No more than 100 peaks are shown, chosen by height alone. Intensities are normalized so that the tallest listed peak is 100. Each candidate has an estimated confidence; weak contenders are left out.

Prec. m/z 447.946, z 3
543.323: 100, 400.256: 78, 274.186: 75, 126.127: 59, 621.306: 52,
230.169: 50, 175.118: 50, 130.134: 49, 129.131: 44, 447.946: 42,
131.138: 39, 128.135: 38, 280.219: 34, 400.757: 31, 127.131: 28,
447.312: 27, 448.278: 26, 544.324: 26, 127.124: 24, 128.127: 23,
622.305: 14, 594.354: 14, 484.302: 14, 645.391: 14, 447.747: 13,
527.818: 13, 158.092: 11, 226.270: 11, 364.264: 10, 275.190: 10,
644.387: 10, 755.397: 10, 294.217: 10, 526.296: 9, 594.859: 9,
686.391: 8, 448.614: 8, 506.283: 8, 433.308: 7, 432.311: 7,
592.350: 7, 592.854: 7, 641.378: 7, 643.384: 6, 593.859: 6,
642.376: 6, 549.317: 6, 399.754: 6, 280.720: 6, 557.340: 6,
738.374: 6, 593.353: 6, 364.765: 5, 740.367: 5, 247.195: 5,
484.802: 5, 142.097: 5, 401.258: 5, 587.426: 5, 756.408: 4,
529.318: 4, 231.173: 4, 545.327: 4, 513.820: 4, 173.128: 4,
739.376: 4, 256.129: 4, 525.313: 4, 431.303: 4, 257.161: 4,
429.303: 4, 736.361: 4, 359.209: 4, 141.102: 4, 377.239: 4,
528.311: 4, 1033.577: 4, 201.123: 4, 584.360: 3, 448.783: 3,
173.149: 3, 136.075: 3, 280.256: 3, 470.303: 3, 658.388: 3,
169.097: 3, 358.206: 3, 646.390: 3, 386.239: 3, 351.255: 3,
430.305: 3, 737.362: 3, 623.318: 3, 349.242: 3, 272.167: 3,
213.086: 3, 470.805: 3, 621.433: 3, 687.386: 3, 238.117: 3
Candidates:
- [+229.1629]-K[+229.1629]PDPASLR - 0.99
Monoisotopic mass: 1340.8182 Da | Share of listed intensity explained: 63% | Bond coverage: 5 of 7 | Species: Homo sapiens | Residues the ladder does not order: P2-D3, P4-A5
Ions assigned:
126.13 reporter
127.12 reporter
127.13 reporter
128.13 reporter
128.14 reporter
129.13 reporter
130.13 reporter
131.14 reporter
141.10 int PA-CO
158.09 y1-NH3
169.10 int PA
173.13 int SL-CO
175.12 y1
201.12 int SL
213.09 int PD
230.17 whole tag
231.17 whole tag M+1
238.12 int PAS-H2O
256.13 int PAS
272.17 y5++
294.22 b1++
358.21 y3-NH3
400.26 b3++
400.76 b3++ M+1
401.26 b3++ M+2
447.95 precursor+++
448.28 precursor+++ M+1
448.61 precursor+++ M+2
484.30 b5++
484.80 b5++ M+1
525.31 y5-H2O
526.30 y5-NH3
527.82 b6++
543.32 y5
544.32 y5 M+1
545.33 y5 M+2
584.36 b7++
587.43 b1
738.37 y7-NH3
739.38 y7-NH3 M+1
755.40 y7

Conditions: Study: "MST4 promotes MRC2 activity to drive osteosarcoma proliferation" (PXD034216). This sample is of Homo sapiens origin. enzyme=trypsin. The measurements used Orbitrap Fusion as the mass spectrometer and HCD for fragmentation.